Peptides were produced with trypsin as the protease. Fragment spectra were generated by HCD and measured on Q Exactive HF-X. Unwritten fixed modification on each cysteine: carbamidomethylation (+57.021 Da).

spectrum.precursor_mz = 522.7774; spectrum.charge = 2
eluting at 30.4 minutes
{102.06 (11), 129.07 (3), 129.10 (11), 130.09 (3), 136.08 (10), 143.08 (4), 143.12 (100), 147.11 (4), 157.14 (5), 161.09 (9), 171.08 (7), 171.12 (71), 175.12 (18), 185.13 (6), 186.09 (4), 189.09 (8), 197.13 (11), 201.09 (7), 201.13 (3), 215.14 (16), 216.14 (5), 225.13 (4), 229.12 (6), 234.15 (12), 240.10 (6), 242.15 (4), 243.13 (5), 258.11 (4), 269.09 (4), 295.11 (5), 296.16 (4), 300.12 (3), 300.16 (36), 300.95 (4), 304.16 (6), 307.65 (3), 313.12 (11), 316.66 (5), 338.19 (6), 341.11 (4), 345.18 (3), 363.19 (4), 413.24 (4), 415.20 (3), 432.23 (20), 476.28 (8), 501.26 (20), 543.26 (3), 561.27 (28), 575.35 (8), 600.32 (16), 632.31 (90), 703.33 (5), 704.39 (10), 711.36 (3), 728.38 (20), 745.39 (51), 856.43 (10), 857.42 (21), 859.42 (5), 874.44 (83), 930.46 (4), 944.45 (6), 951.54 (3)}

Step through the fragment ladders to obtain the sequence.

Precursor neutral mass is 1043.540 Da (m/z 522.7774, charge state 2+).

y fragments, read from the C-terminus, starting with one water and one proton (19.018):
y1 175.12: +156.10 = R
y2 304.16: +129.04 = E
y3 432.23: +128.07 = Q
y4 561.27: +129.04 = E
y5 632.31: +71.04 = A
y6 745.39: +113.08 = L/I
y7 874.44: +129.05 = E
Mass difference, last y ion to MH+: 170.11 = maybe A + V, or G + L/I; order not shown

Stepping through the b ions from the N-terminus, beginning from a proton (1.007):
b2 171.12: +170.11 = maybe A + V, or G + L/I; order not shown
b3 300.16: +129.04 = E
b4 413.24: +113.08 = L/I

Reading, N- to C-terminus: (170.11 Da)ELAEQER (unresolved stretches are given as masses). Read L as L or I.

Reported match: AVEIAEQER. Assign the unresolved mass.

AV weighs 170.106, for the gap of 170.11.
The peptide's calculated mass is 1043.525 Da.

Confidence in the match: 0.99
Fragment assignments:
* 102.06 = imm(E)
* 143.12 = a2+
* 171.12 = b2+
* 175.12 = y1+
* 201.09 = int. AE
* 201.13 = int. VE-CO
* 229.12 = int. VE
* 240.10 = int. EQ-H2O
* 258.11 = int. EQ
* 300.16 = b3+
* 304.16 = y2+
* 307.65 = y5-H2O++
* 316.66 = y5++
* 413.24 = b4+
* 415.20 = y3-NH3+
* 432.23 = y3+
* 543.26 = y4-H2O+
* 561.27 = y4+
* 632.31 = y5+
* 745.39 = y6+
* 856.43 = y7-H2O+
* 874.44 = y7+
Looks chimeric with: LAGVSDPEQK, charge 2, m/z 522.28; its peaks: y1+ 147.11, b2+ 185.13, b3+ 242.15, y6+ 703.33, y8+ 859.42, y9+ 930.46